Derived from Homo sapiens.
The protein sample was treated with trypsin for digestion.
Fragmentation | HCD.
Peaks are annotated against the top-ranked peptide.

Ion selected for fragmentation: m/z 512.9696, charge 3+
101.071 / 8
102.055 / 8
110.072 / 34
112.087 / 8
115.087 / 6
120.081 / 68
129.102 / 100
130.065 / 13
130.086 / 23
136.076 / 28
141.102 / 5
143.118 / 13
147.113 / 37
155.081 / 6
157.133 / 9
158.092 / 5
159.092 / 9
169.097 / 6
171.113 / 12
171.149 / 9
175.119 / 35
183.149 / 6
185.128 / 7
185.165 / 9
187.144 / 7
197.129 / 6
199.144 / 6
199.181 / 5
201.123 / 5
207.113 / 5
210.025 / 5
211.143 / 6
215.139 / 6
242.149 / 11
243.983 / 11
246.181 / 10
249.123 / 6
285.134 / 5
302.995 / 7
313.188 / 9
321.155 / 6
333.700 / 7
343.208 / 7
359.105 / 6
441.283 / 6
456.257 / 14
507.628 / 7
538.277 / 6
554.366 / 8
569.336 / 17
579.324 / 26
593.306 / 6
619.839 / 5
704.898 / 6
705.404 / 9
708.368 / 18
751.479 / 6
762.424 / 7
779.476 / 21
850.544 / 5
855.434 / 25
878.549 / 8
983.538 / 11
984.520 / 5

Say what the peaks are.
y1 +R = 175.119; y5 = 579.324; y6 +E = 708.368; y7 +F = 855.434; y8 +K = 983.538; y13^2 = 704.898; b5 = 441.283; b6 +I = 554.366; y1-17 = 158.092; y2-17 = 321.155; b2-17 = 169.097; b3-18^2 = 141.102; int. GLA = 242.149; int. GLAA = 313.188; E immonium = 102.055; R-17 immonium = 112.087; F immonium = 120.081; Y immonium = 136.076; y13^2 13C = 705.404

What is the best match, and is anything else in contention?
- KGLAAIKFEGAIYR: 0.99

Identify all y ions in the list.
y1, y5, y6, y7, y8 and y13.